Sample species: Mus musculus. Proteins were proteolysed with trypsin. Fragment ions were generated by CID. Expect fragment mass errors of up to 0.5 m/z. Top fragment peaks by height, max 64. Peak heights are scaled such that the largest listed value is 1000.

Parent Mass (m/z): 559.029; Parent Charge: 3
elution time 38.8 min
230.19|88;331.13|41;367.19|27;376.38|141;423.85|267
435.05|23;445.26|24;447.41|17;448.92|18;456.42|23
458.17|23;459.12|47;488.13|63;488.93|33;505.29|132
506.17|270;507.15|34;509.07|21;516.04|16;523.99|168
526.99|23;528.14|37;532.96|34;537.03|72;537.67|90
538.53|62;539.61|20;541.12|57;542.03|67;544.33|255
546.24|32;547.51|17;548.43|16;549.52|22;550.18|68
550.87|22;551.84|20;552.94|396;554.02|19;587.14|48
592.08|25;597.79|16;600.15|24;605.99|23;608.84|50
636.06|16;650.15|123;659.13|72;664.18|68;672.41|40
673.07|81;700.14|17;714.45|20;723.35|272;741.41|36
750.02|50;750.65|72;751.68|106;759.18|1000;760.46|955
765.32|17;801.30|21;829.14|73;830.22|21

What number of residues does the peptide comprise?
8 residues.

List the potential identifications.
(tmt)-TQQLELK(tmt)K(tmt), probability 99%

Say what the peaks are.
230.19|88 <b_2²⁺>;331.13|41 <b_1>;367.19|27 <unassigned>;376.38|141 <y_1>;423.85|267 <y_3²⁺>
435.05|23 <unassigned>;445.26|24 <unassigned>;447.41|17 <unassigned>;448.92|18 <unassigned>;456.42|23 <unassigned>
458.17|23 <unassigned>;459.12|47 <unassigned>;488.13|63 <unassigned>;488.93|33 <unassigned>;505.29|132 <unassigned>
506.17|270 <unassigned>;507.15|34 <unassigned>;509.07|21 <unassigned>;516.04|16 <unassigned>;523.99|168 <unassigned>
526.99|23 <unassigned>;528.14|37 <unassigned>;532.96|34 <unassigned>;537.03|72 <unassigned>;537.67|90 <unassigned>
538.53|62 <unassigned>;539.61|20 <unassigned>;541.12|57 <unassigned>;542.03|67 <unassigned>;544.33|255 <unassigned>
546.24|32 <unassigned>;547.51|17 <unassigned>;548.43|16 <unassigned>;549.52|22 <unassigned>;550.18|68 <unassigned>
550.87|22 <unassigned>;551.84|20 <unassigned>;552.94|396 <prec-H2O³⁺>;554.02|19 <unassigned>;587.14|48 <unassigned>
592.08|25 <unassigned>;597.79|16 <unassigned>;600.15|24 <unassigned>;605.99|23 <unassigned>;608.84|50 <unassigned>
636.06|16 <unassigned>;650.15|123 <unassigned>;659.13|72 <unassigned>;664.18|68 <unassigned>;672.41|40 <unassigned>
673.07|81 <y_7²⁺>;700.14|17 <unassigned>;714.45|20 <unassigned>;723.35|272 <unassigned>;741.41|36 <unassigned>
750.02|50 <unassigned>;750.65|72 <unassigned>;751.68|106 <unassigned>;759.18|1000 <unassigned>;760.46|955 <unassigned>
765.32|17 <unassigned>;801.30|21 <unassigned>;829.14|73 <unassigned>;830.22|21 <unassigned>

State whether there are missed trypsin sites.
The enzyme failed to cut after K7, giving a count of 1.

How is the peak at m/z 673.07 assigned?
Peak at m/z 673.07, assigned y_7²⁺: the last 7 residues (QQLELKK), charge 2+.

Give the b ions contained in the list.
b1 and b2.